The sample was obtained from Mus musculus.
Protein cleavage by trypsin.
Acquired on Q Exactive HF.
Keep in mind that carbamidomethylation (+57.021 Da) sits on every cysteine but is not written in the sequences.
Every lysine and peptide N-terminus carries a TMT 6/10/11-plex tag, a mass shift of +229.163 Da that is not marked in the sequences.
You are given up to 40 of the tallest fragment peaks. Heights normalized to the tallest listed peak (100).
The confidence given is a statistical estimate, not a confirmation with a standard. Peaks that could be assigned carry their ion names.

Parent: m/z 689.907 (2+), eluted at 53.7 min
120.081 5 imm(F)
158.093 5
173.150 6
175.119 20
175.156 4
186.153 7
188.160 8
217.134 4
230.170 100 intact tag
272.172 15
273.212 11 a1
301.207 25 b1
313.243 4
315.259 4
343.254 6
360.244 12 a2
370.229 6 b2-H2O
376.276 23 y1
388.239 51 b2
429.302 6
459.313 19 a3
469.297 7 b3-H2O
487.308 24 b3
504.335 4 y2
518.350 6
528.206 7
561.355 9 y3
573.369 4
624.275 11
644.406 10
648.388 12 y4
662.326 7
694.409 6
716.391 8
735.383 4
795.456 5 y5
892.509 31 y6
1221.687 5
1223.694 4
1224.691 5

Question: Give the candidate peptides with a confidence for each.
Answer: ASVPFSGQK
Posterior probability: 0.99

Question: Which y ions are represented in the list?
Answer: y1, y2, y3, y4, y5 and y6.